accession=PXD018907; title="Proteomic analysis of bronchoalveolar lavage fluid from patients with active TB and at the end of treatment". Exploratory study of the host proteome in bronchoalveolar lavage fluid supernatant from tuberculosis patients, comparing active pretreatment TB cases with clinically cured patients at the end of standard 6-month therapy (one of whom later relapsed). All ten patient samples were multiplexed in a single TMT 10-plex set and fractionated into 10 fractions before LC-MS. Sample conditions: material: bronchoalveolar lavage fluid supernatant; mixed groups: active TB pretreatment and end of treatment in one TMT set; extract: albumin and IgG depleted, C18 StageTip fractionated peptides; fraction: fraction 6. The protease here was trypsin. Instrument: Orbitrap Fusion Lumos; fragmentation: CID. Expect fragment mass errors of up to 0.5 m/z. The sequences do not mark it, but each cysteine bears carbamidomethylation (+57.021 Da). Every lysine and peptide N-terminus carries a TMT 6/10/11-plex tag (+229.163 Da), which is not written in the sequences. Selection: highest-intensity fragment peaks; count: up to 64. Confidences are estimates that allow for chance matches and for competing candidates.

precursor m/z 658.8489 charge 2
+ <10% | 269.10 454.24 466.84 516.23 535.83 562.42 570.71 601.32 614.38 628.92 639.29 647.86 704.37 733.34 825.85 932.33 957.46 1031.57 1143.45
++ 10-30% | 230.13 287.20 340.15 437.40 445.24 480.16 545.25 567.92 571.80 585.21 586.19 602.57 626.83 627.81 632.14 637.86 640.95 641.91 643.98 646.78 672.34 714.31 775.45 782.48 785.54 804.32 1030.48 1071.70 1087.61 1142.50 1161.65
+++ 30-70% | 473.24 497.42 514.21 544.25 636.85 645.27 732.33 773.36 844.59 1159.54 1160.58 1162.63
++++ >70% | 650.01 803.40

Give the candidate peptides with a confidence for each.
GWATSAPGNAR (prob. 0.99)

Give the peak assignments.
b_6 at 803.40; prec-H2O++ at 650.01; y_9 at 844.59; y_8 at 773.36; y_5 at 514.21; b_5 at 732.33; b_2 at 473.24; b_3 at 544.25; b_4 at 645.27; y_6 at 585.21; a_2 at 445.24; y_7 at 672.34; y_10 at 1030.48; b_10 at 1142.50; b_1 at 287.20; a_6 at 775.45; b_6 13C at 804.32; b_3 13C at 545.25; y_6 13C at 586.19; b_5-H2O at 714.31; a_3 or y_10++ at 516.23; b_8 at 957.46; b_5 13C at 733.34; a_5 at 704.37; y_10 13C at 1031.57; b_10 13C at 1143.45

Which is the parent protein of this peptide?
Scavenger receptor cysteine-rich domain-containing protein DMBT1 (DMBT1, Q9UGM3), residues 407 to 417.